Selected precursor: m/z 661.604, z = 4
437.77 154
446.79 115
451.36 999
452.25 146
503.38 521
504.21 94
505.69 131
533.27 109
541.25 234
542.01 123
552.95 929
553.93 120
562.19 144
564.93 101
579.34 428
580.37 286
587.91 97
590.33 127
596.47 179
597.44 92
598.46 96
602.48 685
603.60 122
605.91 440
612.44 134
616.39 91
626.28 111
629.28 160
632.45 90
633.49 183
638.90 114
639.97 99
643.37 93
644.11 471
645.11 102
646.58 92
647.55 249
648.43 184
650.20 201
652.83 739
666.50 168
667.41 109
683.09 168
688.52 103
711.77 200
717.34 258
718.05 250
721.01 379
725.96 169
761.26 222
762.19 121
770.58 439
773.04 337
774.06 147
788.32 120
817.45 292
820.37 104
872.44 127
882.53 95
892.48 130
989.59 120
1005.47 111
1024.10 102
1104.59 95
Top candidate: [TMTpro]-EDETLLVVETEAENTSQK[TMTpro]
P(correct): 0.99
Modified residues: a TMTpro tag on the N-terminus and a TMTpro tag on K18 | Formula: C100[13C]14H189N23[15N]4O43 | Monoisotopic mass: 2642.3784 Da | Protein match: Unconventional myosin-IXb (MYO9B, Q13459) | Residues: 1199-1216 | Neutral mass: 2642.387 Da | Residues whose order the peaks leave open: E1-L5, E9-T10, E11-A12, E13-T15
Explained peaks: [(451.36, "y(1)"), (452.25, "y(1) 13C"), (503.38, "b(6)(2+)"), (552.95, "b(7)(2+)"), (579.34, "y(2)"), (602.48, "b(8)(2+)"), (605.91, "y(8)(2+)"), (666.50, "y(3)"), (717.34, "b(10)(2+)"), (721.01, "y(10)(2+)"), (770.58, "y(11)(2+)"), (773.04, "b(11)-18(2+)"), (817.45, "b(12)(2+)"), (892.48, "b(5)"), (989.59, "b(15)(2+)"), (1005.47, "b(6)"), (1104.59, "b(7)")]

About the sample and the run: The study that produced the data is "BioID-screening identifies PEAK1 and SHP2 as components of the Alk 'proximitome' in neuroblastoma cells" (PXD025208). The biological material was derived from Homo sapiens. The study used BioID proximity labelling to identify proteins near the receptor tyrosine kinase ALK in neuroblastoma cells. Cells expressing inducible ALK-BirA* fusions were stimulated with ALKAL ligands with or without the ALK inhibitor lorlatinib. Biotinylated proteins were pulled down and quantified by TMT multiplexing. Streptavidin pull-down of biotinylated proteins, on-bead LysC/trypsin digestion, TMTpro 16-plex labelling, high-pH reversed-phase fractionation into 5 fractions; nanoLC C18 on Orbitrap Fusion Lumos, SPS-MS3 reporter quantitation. Sample details: strain: neuroblastoma cell line expressing inducible ALK-BirA*; material: cells; extract: streptavidin pull-down of biotinylated proteins. The enzyme used for digestion was trypsin. The measurements used Orbitrap Fusion Lumos as the mass spectrometer and CID for fragmentation. MS2 resolution: low (0.5 m/z tolerance).